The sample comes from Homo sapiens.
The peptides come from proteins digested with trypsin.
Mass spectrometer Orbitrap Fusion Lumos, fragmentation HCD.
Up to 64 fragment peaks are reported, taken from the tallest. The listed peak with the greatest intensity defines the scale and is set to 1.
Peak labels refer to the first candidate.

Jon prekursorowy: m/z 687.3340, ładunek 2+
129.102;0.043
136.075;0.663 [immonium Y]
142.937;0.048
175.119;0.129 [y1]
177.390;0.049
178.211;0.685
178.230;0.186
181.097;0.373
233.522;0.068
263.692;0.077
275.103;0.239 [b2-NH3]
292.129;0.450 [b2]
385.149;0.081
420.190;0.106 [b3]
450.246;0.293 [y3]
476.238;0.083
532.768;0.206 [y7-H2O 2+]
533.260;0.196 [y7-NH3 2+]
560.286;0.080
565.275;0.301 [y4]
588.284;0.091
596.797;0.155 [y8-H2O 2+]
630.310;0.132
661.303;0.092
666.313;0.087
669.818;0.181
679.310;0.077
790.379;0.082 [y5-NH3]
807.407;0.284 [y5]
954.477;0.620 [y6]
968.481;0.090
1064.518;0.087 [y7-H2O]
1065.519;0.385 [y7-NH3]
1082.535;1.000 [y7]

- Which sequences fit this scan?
  YQQFK[+114.0429]DFQR - 0.99